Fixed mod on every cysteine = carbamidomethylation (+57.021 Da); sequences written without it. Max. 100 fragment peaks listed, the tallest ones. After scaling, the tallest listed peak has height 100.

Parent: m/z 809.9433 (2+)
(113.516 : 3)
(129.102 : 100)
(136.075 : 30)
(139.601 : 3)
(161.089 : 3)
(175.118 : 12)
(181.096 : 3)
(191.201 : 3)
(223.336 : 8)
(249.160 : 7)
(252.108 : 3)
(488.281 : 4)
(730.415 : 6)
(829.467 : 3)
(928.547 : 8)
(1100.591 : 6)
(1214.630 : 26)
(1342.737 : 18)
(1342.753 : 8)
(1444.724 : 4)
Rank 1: YLKNGDVVEIAIER
Chance of being right: 0.99
Modified residues: none; Molecular formula: C72H119N19O23; Precursor mass error: -0.4 ppm; Matched intensity: 47%; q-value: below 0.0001; Source protein: Putative fumarylacetoacetate hydrolase (NVIE_008040, A0A060HI98); Measured neutral mass: 1617.872 Da
Fragment matches: Y immonium (136.075); y1 (175.118); a2 (249.160); y4 (488.281); y6 (730.415); y7 (829.467); y8 (928.547); y10 (1100.591); y11 (1214.630); y12 (1342.737)

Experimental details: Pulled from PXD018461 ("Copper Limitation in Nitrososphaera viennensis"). This one is from Nitrososphaera viennensis EN76. Conditions of this sample: strain: EN76; material: cells; treatment: copper limitation (TETA chelator); time: 13 days; extract: TRIzol protein extract. Digestion: trypsin. Instrument used: Q Exactive Plus. Multiply charged fragments may be listed at their singly charged m/z, since the data were charge-deconvoluted.